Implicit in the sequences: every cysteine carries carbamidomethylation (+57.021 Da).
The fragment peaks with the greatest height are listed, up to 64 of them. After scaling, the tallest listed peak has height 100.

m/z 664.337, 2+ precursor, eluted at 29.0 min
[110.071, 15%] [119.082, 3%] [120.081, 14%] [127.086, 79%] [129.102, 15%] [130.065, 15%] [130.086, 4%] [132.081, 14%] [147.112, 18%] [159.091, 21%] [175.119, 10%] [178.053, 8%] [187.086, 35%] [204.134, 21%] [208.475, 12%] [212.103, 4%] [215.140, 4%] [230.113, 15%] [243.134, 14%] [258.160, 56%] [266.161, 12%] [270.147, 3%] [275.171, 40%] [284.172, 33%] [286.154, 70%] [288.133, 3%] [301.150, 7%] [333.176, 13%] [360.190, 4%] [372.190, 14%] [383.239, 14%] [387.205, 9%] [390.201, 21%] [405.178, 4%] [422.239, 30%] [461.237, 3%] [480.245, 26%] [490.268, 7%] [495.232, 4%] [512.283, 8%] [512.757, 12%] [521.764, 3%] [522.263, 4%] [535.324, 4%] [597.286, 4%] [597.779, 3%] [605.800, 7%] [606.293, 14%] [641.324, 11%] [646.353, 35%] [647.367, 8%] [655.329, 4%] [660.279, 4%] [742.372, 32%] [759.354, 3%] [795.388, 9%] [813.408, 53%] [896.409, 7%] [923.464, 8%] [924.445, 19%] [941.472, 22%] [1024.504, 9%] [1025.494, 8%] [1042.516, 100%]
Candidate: VWTQATEEVHK 99%
Molecular formula: C59H90N16O19 | Monoisotopic mass: 1326.6568 Da | Bonds covered: 9 of 10 | Protein match: DNA-directed RNA polymerase subunit beta' (rpoC, A0A9R0U633) | Residues: 766-776 | Protein's organism: Amycolatopsis mediterranei | Neutral mass: 1326.659 Da
Annotated peaks:
m/z 1042.52: y9
m/z 286.15: b2
m/z 258.16: a2
m/z 813.41: y7
m/z 284.17: y2
m/z 742.37: y6
m/z 941.47: y8
m/z 159.09: immonium W
m/z 924.45: y8-NH3
m/z 147.11: y1
m/z 110.07: immonium H
m/z 129.10: y1-H2O
m/z 230.11: int. TQ
m/z 383.24: y3
m/z 606.29: y10-NH3²⁺
m/z 266.16: y2-H2O
m/z 512.76: y9-H2O²⁺
m/z 641.32: y5
m/z 387.21: b3
m/z 1024.50: y9-H2O
m/z 512.28: y4
m/z 923.46: y8-H2O
m/z 1025.49: y9-NH3
m/z 301.15: int. TQA
m/z 605.80: y10-H2O²⁺
m/z 655.33: precursor-H2O²⁺
m/z 130.09: y1-NH3
m/z 212.10: int. TQ-H2O
m/z 522.26: y9²⁺ 13C
m/z 288.13: int. WT
m/z 521.76: y9²⁺

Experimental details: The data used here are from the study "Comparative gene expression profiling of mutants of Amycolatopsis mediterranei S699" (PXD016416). Species sampled: Amycolatopsis mediterranei S699. The sample: material: cells. Digestion was done with trypsin. Instrument of acquisition: Q Exactive.